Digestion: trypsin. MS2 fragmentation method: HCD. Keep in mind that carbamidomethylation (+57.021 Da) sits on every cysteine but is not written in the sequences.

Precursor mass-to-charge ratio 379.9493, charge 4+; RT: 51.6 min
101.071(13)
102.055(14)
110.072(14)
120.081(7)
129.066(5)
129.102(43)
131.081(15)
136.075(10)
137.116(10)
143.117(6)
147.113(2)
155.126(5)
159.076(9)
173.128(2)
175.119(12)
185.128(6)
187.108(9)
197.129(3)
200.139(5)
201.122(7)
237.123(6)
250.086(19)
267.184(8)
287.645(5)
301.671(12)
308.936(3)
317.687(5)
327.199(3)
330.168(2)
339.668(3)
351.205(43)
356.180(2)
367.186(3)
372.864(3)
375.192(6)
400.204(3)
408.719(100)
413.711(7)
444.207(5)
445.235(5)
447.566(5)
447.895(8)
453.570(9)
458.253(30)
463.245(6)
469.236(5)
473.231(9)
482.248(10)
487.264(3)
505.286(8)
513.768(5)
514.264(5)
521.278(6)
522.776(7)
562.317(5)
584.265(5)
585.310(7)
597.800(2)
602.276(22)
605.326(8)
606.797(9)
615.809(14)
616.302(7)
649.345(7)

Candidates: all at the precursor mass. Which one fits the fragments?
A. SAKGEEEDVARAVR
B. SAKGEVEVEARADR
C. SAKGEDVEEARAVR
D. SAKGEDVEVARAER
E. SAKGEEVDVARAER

SAKGEEVDVARAER, labeled E. Compare the matched b and y ions: 9 for A, 8 for B, 8 for C, 10 for D and 13 for E.

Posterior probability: 99%
Peak assignments: 102.055 [Imm-E] | 131.081 [a2] | 159.076 [b2] | 175.119 [y1] | 200.139 [internal-AK] | 237.123 [b5 2+] | 301.671 [y5 2+] | 351.205 [y6 2+] | 375.192 [y3] | 400.204 [y7-NH3 2+] | 408.719 [y7 2+] | 444.207 [internal-KGEE] | 453.570 [y12 3+] | 458.253 [y8 2+] | 473.231 [b5] | 513.768 [y9-H2O 2+] | 522.776 [y9 2+] | 584.265 [b6-H2O] | 585.310 [y5-NH3] | 602.276 [b6] | 606.797 [y11-H2O 2+] | 615.809 [y11 2+]